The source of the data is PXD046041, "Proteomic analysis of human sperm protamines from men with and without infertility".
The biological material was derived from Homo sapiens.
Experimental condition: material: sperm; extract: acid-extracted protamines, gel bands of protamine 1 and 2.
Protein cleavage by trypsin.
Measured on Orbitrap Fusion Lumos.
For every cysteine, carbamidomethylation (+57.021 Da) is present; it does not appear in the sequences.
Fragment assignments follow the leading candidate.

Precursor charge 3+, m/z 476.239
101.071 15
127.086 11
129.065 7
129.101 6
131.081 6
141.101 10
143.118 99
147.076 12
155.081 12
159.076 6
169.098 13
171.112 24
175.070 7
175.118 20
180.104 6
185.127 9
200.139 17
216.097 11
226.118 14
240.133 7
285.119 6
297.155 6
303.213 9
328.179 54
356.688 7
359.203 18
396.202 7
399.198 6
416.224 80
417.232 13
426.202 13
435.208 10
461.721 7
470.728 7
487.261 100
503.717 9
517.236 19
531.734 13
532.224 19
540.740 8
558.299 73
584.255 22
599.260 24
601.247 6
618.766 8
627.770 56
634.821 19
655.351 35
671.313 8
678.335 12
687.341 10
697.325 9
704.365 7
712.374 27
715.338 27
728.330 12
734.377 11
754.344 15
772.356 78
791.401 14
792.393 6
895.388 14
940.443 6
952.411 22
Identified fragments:
ion	m/z
y1 +R	175.118
y3 +PS	359.203
y3^2	180.104
y4 +G	416.224
y5 +A	487.261
y6 +A	558.299
y7 +P	655.351
y7^2	328.179
y8 +G	712.374
y8^2	356.688
y13^2	634.821
y14^2 +S	678.335
b2 +AS	159.076
b5 +SRD	517.236
b7 +PT	715.338
b8 +G	772.356
b9^2 +P	435.208
b10 +A	940.443
b10^2	470.728
y4-NH3	399.198
b7-H2O	697.325
b8-H2O	754.344
b9-H2O^2	426.202
b10-H2O^2	461.721
a2	131.081
a7	687.341
AG-CO internal	101.071
GP-CO internal	127.086
AG internal	129.065
PA-CO internal	141.101
SS-CO internal	147.076
GP internal	155.081
PA internal	169.098
SS internal	175.070
GPA internal	226.118
PAA internal	240.133
GPAA internal	297.155
Ranking:
#1 ASSRDPTGPAAGPSR (99%)
Calculated mass: 1425.6961 Da
Explained intensity: 63%
Bonds covered: 10 of 14
Specificity: one end was not made by the enzyme
Stretches of unproven order: S3-D5, P6-T7, P13-S14